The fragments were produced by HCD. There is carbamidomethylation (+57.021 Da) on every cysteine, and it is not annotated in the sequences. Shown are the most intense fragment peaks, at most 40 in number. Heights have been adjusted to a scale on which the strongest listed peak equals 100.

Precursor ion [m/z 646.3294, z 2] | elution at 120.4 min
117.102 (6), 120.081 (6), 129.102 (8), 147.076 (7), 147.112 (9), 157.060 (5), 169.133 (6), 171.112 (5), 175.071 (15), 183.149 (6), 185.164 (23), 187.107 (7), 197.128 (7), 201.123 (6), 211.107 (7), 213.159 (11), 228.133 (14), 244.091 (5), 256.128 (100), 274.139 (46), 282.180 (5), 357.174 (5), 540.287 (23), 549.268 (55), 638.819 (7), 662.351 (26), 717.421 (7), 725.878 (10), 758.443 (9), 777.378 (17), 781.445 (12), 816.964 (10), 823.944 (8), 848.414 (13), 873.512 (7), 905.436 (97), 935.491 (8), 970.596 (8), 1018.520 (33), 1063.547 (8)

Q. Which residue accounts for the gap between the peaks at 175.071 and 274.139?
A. The peaks are 99.068 apart, matching valine (V) with residue mass 99.068.

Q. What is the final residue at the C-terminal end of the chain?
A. Residue: lysine (K).

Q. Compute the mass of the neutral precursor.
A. Computed: 1290.644 Da. Method: (m/z − 1.00728) × 2.

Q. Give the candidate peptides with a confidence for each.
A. SSVLGADLPSSMK
Reliability: firm, 99%

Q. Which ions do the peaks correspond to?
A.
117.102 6 ?
120.081 6 ?
129.102 8 y1-H2O+
147.076 7 a2+
147.112 9 y1+
157.060 5 b2-H2O+
169.133 6 ?
171.112 5 int(LG)
175.071 15 b2+
183.149 6 ?
185.164 23 int(VL-CO)
187.107 7 int(SV)
197.128 7 ?
201.123 6 ?
211.107 7 ?
213.159 11 int(VL)
228.133 14 ?
244.091 5 int(GAD)
256.128 100 b3-H2O+
274.139 46 b3+
282.180 5 ?
357.174 5 int(LGAD)
540.287 23 ?
549.268 55 y5+
638.819 7 ?
662.351 26 y6+
717.421 7 ?
725.878 10 ?
758.443 9 ?
777.378 17 y7+
781.445 12 ?
816.964 10 ?
823.944 8 ?
848.414 13 y8+
873.512 7 ?
905.436 97 y9+
935.491 8 ?
970.596 8 ?
1018.520 33 y10+
1063.547 8 ?

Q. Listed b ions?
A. b2 and b3.

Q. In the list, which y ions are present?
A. y1, y5, y6, y7, y8, y9 and y10.